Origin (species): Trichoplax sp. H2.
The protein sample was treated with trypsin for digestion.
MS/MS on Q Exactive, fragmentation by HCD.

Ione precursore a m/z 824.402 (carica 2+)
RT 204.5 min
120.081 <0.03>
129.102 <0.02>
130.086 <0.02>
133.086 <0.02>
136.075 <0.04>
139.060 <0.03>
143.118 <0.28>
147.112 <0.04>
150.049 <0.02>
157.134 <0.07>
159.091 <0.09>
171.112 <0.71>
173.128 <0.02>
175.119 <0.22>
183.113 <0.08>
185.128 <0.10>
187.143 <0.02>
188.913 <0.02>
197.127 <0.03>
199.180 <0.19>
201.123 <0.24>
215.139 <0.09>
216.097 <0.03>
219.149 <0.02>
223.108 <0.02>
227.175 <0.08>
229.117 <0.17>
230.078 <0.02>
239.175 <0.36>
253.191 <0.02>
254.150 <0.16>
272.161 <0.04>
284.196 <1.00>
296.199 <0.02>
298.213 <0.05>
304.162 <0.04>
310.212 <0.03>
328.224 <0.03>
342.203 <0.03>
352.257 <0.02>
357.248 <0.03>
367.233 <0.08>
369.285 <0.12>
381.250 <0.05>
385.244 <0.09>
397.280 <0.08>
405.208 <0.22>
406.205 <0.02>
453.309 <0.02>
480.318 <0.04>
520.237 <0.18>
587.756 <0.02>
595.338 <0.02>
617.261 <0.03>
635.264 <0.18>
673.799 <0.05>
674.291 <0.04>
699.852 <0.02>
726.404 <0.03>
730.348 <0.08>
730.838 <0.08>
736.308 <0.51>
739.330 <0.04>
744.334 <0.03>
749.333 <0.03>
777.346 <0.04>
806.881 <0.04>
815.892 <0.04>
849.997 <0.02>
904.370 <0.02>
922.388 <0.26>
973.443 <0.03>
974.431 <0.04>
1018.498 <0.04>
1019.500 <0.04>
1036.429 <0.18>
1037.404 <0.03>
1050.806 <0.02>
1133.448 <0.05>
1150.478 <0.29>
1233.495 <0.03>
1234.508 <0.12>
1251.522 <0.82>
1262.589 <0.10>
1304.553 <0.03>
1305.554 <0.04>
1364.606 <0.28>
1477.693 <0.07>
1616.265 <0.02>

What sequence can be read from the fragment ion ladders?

Since the precursor at m/z 824.402 has charge 2+, its neutral mass is 1646.789 Da.

y fragments, read from the C-terminus, starting with one water and one proton (19.018):
y1 175.119: +156.101 = R
y2 304.162: +129.043 = E
y3 405.208: +101.046 = T
y4 520.237: +115.029 = D
y5 635.264: +115.027 = D
y6 736.308: +101.044 = T
y7 922.388: +186.080 = W
y8 1036.429: +114.041 = N
y9 1150.478: +114.049 = N
y10 1251.522: +101.044 = T
y11 1364.606: +113.084 = L/I
y12 1477.693: +113.087 = L/I
Step from the last y ion to MH+: 170.10 = maybe A + V, or G + L/I; order not shown

The b series is read from the N-terminus and starts from a proton (1.007):
b2 171.112: +170.105 = maybe A + V, or G + L/I; order not shown
b3 284.196: +113.084 = L/I
b4 397.280: +113.084 = L/I
b? 726.404: +329.124 = a stretch of undetermined residues

So far the sequence reads (170.105 Da)LLTNNWTDDTER, with masses in place of the unread parts. L = Leu or Ile.

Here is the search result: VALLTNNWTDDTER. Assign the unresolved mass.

170.105 = VA (calculated 170.106)
The whole peptide comes to 1646.790 Da, against 1646.789 measured.

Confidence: very high
Peak identities: 284.20 b3; 1251.52 y10; 171.11 b2; 736.31 y6; 1150.48 y9; 143.12 a2; 1364.61 y11; 922.39 y7; 175.12 y1; 405.21 y3; 199.18 int(LL-CO); 635.26 y5; 1036.43 y8; 520.24 y4; 1234.51 y10-NH3; 369.29 a4; 185.13 int(AL); 215.14 int(LT); 159.09 Imm-W; 227.18 int(LL); 730.35 y12-H2O++; 397.28 b4; 730.84 y12-NH3++; 1477.69 y12; 157.13 int(AL-CO); 673.80 y11-H2O++; 298.21 int(ALL); 1133.45 y9-NH3; 304.16 y2; 674.29 y11-NH3++; 480.32 b5-H2O; 815.89 p-NH3++; 310.21 int(LLT-H2O); 328.22 int(LLT); 197.13 int(LT-H2O); 216.10 int(TN); 726.40 b7; 904.37 y7-H2O; 187.14 int(LT-CO); 595.34 b6-NH3